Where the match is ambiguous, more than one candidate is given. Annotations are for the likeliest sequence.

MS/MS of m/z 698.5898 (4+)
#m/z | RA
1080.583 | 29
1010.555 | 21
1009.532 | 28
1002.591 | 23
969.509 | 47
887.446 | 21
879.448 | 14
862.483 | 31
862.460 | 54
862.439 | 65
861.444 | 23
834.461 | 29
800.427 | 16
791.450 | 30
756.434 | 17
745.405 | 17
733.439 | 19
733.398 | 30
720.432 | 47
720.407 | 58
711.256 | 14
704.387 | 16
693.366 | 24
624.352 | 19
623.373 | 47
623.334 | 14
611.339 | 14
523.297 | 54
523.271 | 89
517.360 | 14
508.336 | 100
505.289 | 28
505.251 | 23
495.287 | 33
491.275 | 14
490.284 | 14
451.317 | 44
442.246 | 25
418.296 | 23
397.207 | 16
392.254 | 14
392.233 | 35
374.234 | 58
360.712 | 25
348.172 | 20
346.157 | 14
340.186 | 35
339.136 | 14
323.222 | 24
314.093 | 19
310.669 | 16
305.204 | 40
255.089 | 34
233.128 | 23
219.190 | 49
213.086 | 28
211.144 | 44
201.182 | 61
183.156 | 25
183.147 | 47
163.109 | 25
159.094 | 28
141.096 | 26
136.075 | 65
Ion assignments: 451.317 -> y(1) +K(itraq8) | 508.336 -> y(2) +G | 623.373 -> y(3) +D | 720.432 -> y(4) +P | 360.712 -> y(4)^2+ | 791.450 -> y(5) +A | 862.460 -> b(5) | 1009.532 -> b(6) +F | 1080.583 -> b(7) +A | 495.287 -> a(2) | 340.186 -> int PIE | 397.207 -> int DPIA | 136.075 -> imm(Y)
Top candidate: (itraq8)-SMPIEFAEDSTYDPIAPDGK(itraq8)
Assignment confidence: 0.90
Next best: nothing close
Modifications: an iTRAQ 8-plex tag on the N-terminus and an iTRAQ 8-plex tag on K20
Chemical formula: C110[13C]14H191N27[15N]2O41S
Precursor mass error: -20.8 ppm
Matched intensity: 27%
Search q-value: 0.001
Order taken from the database: S1-E5, E8-I15

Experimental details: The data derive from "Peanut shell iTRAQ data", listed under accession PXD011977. Species sampled: Arachis hypogaea. Recorded for this sample: run type: fraction series; material: shell; extract: high-pH reversed-phase peptide fraction; itraq channels: mixed treatment conditions. Digested with trypsin. The peptides were measured on TripleTOF 5600.